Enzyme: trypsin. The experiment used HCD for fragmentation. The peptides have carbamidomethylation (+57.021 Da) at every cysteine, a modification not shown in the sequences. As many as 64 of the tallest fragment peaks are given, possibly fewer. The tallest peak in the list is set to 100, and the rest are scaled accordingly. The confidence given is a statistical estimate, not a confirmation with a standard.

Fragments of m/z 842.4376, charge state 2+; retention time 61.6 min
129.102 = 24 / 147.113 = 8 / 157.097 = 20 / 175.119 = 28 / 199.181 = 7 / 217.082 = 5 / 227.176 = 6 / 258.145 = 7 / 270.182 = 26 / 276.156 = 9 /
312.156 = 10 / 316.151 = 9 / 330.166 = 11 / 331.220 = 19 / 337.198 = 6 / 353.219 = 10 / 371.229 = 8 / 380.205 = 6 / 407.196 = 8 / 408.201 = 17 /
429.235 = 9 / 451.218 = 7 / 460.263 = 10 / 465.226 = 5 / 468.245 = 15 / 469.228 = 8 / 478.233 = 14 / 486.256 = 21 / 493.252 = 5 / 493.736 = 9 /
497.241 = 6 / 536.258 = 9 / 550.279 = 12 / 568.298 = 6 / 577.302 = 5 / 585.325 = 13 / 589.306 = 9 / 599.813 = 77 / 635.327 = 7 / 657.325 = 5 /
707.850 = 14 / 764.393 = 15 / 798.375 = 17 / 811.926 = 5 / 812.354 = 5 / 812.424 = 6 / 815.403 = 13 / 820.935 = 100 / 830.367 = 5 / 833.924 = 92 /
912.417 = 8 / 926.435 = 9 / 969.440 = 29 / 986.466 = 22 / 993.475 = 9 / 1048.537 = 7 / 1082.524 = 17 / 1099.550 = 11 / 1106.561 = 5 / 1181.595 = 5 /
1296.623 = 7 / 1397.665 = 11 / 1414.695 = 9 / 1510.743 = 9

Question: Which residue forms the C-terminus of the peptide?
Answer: Arginine [R].

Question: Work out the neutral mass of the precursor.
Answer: With 1.00728 as the proton mass, (m/z − 1.00728) × 2 = 1682.861 Da.

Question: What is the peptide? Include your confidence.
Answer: [Carbamyl]-IITDVIGNPEEERR
Assignment confidence: almost certain, 99%

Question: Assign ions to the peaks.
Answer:
129.102  a1
157.097  b1
175.119  y1
217.082  int. TD
270.182  b2
312.156  int. ITD-H2O
316.151  int. TDV
330.166  int. ITD
331.220  y2
353.219  b3-H2O
371.229  b3
429.235  int. ITDV
460.263  y3
465.226  y7²⁺
468.245  b4-H2O
486.256  b4
493.736  y8²⁺
550.279  y9²⁺
585.325  b5
589.306  y4
599.813  y10²⁺
657.325  y11²⁺
707.850  y12²⁺
764.393  y13²⁺
798.375  y6-NH3
815.403  y6
833.924  precursor-NH3²⁺
912.417  y7-NH3
969.440  y8-NH3
986.466  y8
1082.524  y9-NH3
1099.550  y9
1181.595  y10-NH3
1296.623  y11-NH3
1397.665  y12-NH3
1414.695  y12
1510.743  y13-NH3

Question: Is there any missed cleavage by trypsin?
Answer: Uncut after R13; total 1.

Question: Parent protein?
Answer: SWI/SNF-related matrix-associated actin-dependent regulator of chromatin subfamily D member 2 (SMARCD2, Q92925), residues 481 to 494.